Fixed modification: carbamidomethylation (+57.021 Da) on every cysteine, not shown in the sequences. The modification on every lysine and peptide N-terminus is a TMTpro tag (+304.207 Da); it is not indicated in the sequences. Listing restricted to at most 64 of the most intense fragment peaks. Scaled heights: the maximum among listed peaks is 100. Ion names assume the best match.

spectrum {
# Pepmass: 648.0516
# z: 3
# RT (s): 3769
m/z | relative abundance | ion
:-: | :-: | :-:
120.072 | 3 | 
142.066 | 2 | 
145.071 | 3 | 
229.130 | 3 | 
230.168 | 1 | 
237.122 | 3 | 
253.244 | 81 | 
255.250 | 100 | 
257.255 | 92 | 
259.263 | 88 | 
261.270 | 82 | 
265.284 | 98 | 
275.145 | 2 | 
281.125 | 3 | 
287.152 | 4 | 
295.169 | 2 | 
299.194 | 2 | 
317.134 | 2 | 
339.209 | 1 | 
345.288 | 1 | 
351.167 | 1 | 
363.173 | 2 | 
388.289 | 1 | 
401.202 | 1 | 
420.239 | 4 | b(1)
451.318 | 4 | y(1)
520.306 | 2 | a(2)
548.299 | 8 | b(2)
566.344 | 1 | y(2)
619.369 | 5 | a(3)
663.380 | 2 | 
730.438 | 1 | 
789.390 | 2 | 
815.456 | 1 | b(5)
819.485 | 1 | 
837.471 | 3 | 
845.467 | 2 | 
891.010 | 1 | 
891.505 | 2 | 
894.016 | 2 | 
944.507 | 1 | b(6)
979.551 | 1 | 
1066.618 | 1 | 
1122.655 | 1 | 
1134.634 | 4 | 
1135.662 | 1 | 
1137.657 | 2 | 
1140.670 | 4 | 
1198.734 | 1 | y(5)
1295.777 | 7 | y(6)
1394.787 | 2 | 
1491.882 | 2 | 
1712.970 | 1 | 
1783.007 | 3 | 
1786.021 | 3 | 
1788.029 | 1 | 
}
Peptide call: DQVPAEKDK (90%)
Mods: only the fixed ones
Elemental formula: C67[13C]21H147N15[15N]6O26
Error: -1.2 ppm
Bond coverage: 8 of 8

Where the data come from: The sample was prepared from Cricetulus griseus. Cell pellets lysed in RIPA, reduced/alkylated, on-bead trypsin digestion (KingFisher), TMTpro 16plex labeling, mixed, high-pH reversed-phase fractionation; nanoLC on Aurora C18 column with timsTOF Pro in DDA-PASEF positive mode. Sample details: run type: fraction series; strain: CHO-K1 GS; material: cells; extract: tryptic peptides, high pH reversed-phase fraction; fraction: fraction 2. The protease used was trypsin. Instrument used: timsTOF Pro.